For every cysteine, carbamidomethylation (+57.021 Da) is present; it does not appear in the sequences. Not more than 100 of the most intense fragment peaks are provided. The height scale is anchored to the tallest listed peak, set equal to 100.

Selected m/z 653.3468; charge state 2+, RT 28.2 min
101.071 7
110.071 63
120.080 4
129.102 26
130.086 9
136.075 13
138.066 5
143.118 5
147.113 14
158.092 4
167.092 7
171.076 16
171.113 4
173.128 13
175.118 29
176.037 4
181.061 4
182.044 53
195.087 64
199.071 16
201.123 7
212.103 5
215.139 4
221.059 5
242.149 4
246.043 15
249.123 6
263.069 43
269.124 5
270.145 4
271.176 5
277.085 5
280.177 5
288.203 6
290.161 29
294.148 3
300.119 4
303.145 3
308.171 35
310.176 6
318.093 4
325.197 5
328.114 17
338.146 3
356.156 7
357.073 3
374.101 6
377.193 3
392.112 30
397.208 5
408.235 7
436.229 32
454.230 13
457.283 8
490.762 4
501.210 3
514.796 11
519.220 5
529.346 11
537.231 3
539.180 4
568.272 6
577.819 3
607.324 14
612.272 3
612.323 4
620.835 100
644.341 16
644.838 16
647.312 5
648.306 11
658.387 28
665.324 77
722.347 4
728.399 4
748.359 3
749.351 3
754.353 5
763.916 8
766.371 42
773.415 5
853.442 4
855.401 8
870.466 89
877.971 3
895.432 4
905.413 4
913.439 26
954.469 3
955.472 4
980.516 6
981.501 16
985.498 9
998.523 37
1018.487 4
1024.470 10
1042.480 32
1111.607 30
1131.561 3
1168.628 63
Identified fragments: 101.07 (imm Q); 110.07 (imm H); 143.12 (internal GI-CO); 158.09 (y1-NH3); 167.09 (a2); 171.11 (internal GI); 175.12 (y1); 195.09 (b2); 242.15 (internal IQ); 271.18 (y2-NH3); 280.18 (a3); 288.20 (y2); 290.16 (b3-H2O); 308.17 (b3); 408.24 (a4); 436.23 (b4); 490.76 (y8-H2O^2); 529.35 (y4); 644.34 (prec-H2O^2); 644.84 (prec-NH3^2); 648.31 (b6); 658.39 (y5); 773.42 (y6); 853.44 (y7-NH3); 870.47 (y7); 905.41 (b8); 980.52 (y8-H2O); 981.50 (y8-NH3); 998.52 (y8); 1018.49 (b9); 1111.61 (y9); 1168.63 (y10)
Best hit: HGIQPDEQLIR (high)
Molecular formula: C56H92N18O18
Monoisotopic mass: 1304.6837 Da
Mass error: -3.6 ppm
Share of listed intensity explained: 45%
Bond coverage: 10 of 10
Precursor neutral mass: 1304.679 Da
Probable second peptide in the scan: DM(+15.99)EFTPNGSYK, charge 2, m/z 652.78; its peaks: 147.11 (y1); 263.07 (b2); 310.18 (y2); 392.11 (b3); 397.21 (y3); 454.23 (y4); 539.18 (b4); 568.27 (y5); 665.32 (y6); 766.37 (y7); 913.44 (y8); 1042.48 (y9)

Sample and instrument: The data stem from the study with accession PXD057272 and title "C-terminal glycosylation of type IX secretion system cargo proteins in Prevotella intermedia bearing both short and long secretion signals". The sample was sourced from Prevotella intermedia ATCC 25611 = DSM 20706. Sample details: strain: ATCC 25611; medium: brain-heart infusion and tryptic soy broth with hemin, vitamin K and cysteine; time: 24 h growth. The peptides come from proteins digested with trypsin. Instrument = Orbitrap Fusion Lumos.